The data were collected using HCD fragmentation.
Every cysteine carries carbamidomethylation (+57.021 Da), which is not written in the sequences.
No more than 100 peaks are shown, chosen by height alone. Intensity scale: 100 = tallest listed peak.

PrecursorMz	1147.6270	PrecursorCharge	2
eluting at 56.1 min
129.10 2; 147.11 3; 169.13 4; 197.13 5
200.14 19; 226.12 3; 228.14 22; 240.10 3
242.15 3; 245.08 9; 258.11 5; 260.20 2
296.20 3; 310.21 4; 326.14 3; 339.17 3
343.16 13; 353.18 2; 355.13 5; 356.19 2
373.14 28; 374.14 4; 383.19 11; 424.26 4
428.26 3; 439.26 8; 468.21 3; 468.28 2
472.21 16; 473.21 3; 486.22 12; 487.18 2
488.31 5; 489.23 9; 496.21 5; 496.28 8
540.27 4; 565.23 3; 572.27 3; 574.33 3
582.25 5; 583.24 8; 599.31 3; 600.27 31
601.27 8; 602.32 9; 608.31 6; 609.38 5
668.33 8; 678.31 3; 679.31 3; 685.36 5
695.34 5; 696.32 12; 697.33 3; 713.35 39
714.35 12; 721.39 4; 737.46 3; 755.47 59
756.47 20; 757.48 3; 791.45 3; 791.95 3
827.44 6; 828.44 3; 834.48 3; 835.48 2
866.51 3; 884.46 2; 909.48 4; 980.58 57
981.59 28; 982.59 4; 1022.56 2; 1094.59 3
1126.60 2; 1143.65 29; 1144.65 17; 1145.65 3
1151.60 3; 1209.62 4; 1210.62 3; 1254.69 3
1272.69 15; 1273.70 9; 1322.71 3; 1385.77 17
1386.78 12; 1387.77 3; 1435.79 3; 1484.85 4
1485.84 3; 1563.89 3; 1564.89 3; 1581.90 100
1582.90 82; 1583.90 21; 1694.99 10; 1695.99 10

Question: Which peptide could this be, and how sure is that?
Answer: NIDEQLPVLEYPQPGLDIIK
Certainty: 99%

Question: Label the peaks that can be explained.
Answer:
* 147.11 = y1 +K
* 260.20 = y2 +I
* 488.31 = y4 +DI
* 755.47 = y7 +PGL
* 980.58 = y9 +PQ
* 1143.65 = y10 +Y
* 1272.69 = y11 +E
* 1385.77 = y12 +L
* 1484.85 = y13 +V
* 1581.90 = y14 +P
* 791.45 = y14²⁺
* 1694.99 = y15 +L
* 228.14 = b2 +NI
* 343.16 = b3 +D
* 472.21 = b4 +E
* 600.27 = b5 +Q
* 713.35 = b6 +L
* 909.48 = b8 +PV
* 1022.56 = b9 +L
* 1151.60 = b10 +E
* 129.10 = y1-H2O
* 737.46 = y7-H2O
* 1254.69 = y11-H2O
* 1563.89 = y14-H2O
* 326.14 = b3-NH3
* 582.25 = b5-H2O
* 583.24 = b5-NH3
* 695.34 = b6-H2O
* 696.32 = b6-NH3
* 200.14 = a2
* 572.27 = a5
* 685.36 = a6
* 169.13 = int. PV-CO
* 197.13 = int. PV
* 226.12 = int. PQ
* 240.10 = int. EQ-H2O
* 242.15 = int. QL
* 245.08 = int. DE
* 258.11 = int. EQ
* 310.21 = int. LPV
* 355.13 = int. DEQ-H2O
* 373.14 = int. DEQ
* 383.19 = int. PGLD
* 439.26 = int. PVLE
* 486.22 = int. IDEQ
* 496.28 = int. PGLDI
* 602.32 = int. PVLEY
* 608.31 = int. PQPGLD
* 374.14 = int. DEQ+i
* 473.21 = b4+i
* 601.27 = b5+i
* 697.33 = b6-NH3+i
* 714.35 = b6+i
* 756.47 = y7+i
* 757.48 = y7+2i
* 791.95 = y14²⁺+i
* 981.59 = y9+i
* 982.59 = y9+2i
* 1144.65 = y10+i
* 1145.65 = y10+2i
* 1273.70 = y11+i
* 1386.78 = y12+i
* 1387.77 = y12+2i
* 1564.89 = y14-H2O+i
* 1582.90 = y14+i
* 1583.90 = y14+2i
* 1695.99 = y15+i

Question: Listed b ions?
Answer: b2, b3, b4, b5, b6, b8, b9 and b10.